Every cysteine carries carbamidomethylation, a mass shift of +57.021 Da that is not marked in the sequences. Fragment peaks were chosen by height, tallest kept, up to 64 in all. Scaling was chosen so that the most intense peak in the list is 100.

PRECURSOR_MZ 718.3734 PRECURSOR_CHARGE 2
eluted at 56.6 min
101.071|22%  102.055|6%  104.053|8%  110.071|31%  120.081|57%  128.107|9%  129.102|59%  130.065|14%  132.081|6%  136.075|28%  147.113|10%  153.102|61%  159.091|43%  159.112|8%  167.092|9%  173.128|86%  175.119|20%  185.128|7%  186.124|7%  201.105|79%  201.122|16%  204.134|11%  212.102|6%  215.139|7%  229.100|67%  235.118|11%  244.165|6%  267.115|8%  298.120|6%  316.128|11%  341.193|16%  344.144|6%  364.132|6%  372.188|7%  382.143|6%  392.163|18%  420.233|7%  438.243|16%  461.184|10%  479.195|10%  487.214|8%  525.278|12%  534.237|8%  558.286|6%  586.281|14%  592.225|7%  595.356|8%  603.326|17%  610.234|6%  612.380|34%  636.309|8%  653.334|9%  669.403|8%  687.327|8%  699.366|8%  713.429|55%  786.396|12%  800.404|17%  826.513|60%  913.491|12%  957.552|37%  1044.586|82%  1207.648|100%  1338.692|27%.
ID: PMYSMITPNILR
Posterior probability: 0.99
Molecular formula: C64H106N16O17S2
Calculated mass: 1434.7363 Da
Precursor error: -2.8 ppm
Intensity explained: 49%
Bond coverage: 8 of 11
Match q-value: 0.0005
Protein: Complement C3 (C3, Q2UVX4)
Measured neutral mass: 1434.732 Da
Peak labels:
101.071|22%[?]  102.055|6%[?]  104.053|8%[imm(M)]  110.071|31%[?]  120.081|57%[?]  128.107|9%[?]  129.102|59%[?]  130.065|14%[?]  132.081|6%[?]  136.075|28%[imm(Y)]  147.113|10%[?]  153.102|61%[?]  159.091|43%[?]  159.112|8%[?]  167.092|9%[?]  173.128|86%[?]  175.119|20%[y(1)]  185.128|7%[?]  186.124|7%[?]  201.105|79%[a(2)]  201.122|16%[?]  204.134|11%[?]  212.102|6%[int. PN]  215.139|7%[int. IT]  229.100|67%[b(2)]  235.118|11%[?]  244.165|6%[?]  267.115|8%[?]  298.120|6%[?]  316.128|11%[?]  341.193|16%[?]  344.144|6%[?]  364.132|6%[int. MYS-H2O]  372.188|7%[?]  382.143|6%[int. MYS]  392.163|18%[b(3)]  420.233|7%[?]  438.243|16%[?]  461.184|10%[b(4)-H2O]  479.195|10%[b(4)]  487.214|8%[?]  525.278|12%[?]  534.237|8%[?]  558.286|6%[?]  586.281|14%[?]  592.225|7%[b(5)-H2O]  595.356|8%[y(5)-NH3]  603.326|17%[?]  610.234|6%[b(5)]  612.380|34%[y(5)]  636.309|8%[?]  653.334|9%[?]  669.403|8%[?]  687.327|8%[?]  699.366|8%[?]  713.429|55%[y(6)]  786.396|12%[?]  800.404|17%[?]  826.513|60%[y(7)]  913.491|12%[?]  957.552|37%[y(8)]  1044.586|82%[y(9)]  1207.648|100%[y(10)]  1338.692|27%[y(11)].

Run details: Species listed for the study: Homo sapiens and Mycobacterium tuberculosis H37Rv. Recorded for this sample: material: exhaled breath condensate; extract: total protein, trypsin digest. Proteins were cut into peptides with trypsin. Measurements were performed with Q Exactive HF-X as the instrument.